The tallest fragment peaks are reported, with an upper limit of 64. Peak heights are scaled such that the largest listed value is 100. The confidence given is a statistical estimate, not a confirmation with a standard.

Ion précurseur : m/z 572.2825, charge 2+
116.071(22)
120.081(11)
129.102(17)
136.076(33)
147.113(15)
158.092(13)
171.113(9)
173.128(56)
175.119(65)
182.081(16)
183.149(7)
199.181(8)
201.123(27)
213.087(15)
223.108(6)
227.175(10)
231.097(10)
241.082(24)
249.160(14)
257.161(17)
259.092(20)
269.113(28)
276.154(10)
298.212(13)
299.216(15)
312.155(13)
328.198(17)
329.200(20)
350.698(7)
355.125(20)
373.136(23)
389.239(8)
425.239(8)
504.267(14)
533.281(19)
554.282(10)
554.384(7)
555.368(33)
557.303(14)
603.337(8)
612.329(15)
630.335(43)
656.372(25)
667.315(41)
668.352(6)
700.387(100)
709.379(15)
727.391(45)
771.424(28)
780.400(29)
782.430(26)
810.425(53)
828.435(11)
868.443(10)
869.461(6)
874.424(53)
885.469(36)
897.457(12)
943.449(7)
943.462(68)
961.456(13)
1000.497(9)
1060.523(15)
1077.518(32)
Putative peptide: [Acetyl]-TDNAPVDLEK (70%)
Annotation: 700.387 y6+; 885.469 y8+; 771.424 y7+; 241.082 b2-H2O+; 373.136 b3+; 116.071 a1+; 355.125 b3-H2O+; 259.092 b2+; 129.102 y1-H2O+; 147.113 y1+; 504.267 y4+; 312.155 internal PVD; 554.282 internal PVDLE; 868.443 y8-NH3+; 276.154 y2+; 231.097 a2+; 1000.497 y9+; 425.239 internal PVDL; 603.337 y5+; 389.239 y3+; 350.698 y6++

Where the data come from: The sample derives from Nicotiana benthamiana. Conditions of this sample: material: leaf nuclear fractions and isolated Cajal bodies; extract: fluorescence-activated sorted nuclei and particles, crosslink reversed; method: label-free, Orbitrap Exploris 480, top20 HCD; pooled peak list. The enzyme used for digestion was trypsin. Where isotope peaks gave a fragment's charge, it was converted to its singly charged m/z.